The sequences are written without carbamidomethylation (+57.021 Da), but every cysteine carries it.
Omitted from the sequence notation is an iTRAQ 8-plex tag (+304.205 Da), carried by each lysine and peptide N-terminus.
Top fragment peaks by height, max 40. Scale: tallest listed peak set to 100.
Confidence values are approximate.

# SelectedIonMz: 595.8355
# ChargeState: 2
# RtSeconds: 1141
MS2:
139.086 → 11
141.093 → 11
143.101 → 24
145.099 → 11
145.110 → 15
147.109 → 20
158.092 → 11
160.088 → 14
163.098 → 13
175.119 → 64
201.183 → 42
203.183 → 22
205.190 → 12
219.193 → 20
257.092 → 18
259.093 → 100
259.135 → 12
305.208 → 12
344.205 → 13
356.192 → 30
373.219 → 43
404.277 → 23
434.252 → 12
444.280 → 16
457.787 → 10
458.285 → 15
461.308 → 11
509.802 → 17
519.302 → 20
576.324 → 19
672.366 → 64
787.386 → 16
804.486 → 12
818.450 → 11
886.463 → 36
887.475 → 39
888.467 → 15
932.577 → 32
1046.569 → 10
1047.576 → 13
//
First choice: VN[Deamidated]GIEPTR (prob. 0.99)
Molecular formula: C44[13C]7H87N14[15N]O17 | Calculated monoisotopic mass: 1189.6610 Da | Precursor error: -3.8 ppm | Bonds covered: 5 of 7 | Organism: Microcystis aeruginosa | Stretches of unproven order: I4-E5, P6-T7
Peak assignments: {"158.092": "y1-NH3", "175.119": "y1", "259.135": "y2-NH3", "305.208": "tag ion", "356.192": "y3-NH3", "373.219": "y3", "404.277": "b1", "519.302": "b2", "576.324": "b3", "672.366": "y6", "787.386": "y7", "818.450": "b5"}

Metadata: Sample source (organism): Microcystis aeruginosa. Recorded for this sample: strain: FACHB-905; material: cells; medium: BG-11 with varied phosphorus; time: 7 days; mixed conditions: phosphorus 5.4 mg/L (2 replicates), 0.054 mg/L (3 replicates), 0 mg/L (3 replicates); fraction: SCX fraction 5. The proteins were cleaved with trypsin. The peptide ions were fragmented by HCD; the mass spectrometer was Q Exactive HF.